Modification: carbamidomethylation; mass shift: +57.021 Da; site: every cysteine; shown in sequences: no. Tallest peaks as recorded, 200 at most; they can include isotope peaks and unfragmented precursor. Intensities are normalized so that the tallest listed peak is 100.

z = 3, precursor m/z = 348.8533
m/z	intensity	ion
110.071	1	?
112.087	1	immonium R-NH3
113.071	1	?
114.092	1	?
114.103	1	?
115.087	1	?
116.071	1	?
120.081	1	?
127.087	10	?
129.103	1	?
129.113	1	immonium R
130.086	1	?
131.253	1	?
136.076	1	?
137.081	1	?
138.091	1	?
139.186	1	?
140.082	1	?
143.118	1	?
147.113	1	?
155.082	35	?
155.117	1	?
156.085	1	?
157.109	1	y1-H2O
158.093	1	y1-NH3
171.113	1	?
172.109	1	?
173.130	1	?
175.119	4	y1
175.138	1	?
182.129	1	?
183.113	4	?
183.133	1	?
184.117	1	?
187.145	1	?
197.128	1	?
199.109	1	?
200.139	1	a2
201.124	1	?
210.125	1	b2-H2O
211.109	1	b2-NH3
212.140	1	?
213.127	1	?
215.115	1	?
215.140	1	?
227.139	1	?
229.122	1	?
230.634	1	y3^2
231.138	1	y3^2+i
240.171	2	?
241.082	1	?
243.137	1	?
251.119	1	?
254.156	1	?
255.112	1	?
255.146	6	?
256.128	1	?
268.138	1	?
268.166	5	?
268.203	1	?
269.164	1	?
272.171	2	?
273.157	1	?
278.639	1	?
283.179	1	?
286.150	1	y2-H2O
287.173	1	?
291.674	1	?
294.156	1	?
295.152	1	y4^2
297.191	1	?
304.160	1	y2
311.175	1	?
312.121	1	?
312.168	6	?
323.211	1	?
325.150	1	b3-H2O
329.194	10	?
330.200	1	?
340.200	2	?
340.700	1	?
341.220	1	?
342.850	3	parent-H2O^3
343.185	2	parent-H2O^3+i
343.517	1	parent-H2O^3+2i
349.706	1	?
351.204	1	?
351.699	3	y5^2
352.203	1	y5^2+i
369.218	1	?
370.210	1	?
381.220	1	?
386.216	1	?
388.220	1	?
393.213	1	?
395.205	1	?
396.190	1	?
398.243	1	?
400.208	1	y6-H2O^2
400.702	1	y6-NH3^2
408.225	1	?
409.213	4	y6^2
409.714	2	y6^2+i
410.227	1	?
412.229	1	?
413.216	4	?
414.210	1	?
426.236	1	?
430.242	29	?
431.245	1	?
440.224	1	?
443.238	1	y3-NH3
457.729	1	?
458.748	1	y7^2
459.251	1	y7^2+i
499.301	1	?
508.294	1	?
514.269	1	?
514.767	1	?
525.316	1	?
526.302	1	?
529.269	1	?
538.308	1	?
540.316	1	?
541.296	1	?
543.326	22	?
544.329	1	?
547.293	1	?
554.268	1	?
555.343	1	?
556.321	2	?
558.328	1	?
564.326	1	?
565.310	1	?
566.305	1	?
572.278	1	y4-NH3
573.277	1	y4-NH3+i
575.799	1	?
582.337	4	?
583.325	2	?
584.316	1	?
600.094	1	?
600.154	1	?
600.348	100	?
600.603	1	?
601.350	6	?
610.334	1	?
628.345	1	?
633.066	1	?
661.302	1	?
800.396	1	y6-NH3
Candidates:
* QVDLERER [0.90]
Formula: C42H73N15O16 | Theoretical neutral mass: 1043.5360 Da | Error: +2.0 ppm | Cleavages seen: 7 of 7 | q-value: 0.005 | Protein match: Periplakin (PPL, O60437) | Residues: 1322-1329 | Order taken from the database: none

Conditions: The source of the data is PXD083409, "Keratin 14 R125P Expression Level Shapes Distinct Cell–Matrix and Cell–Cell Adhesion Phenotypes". The sample material stems from Homo sapiens. Sample conditions: material: integrin adhesion complexes from keratinocytes; time: 72 h culture; extract: DTBP-crosslinked integrin adhesion complex isolation, in-gel trypsin digestion. Proteins were cut into peptides with trypsin. Instrument used: Q Exactive HF.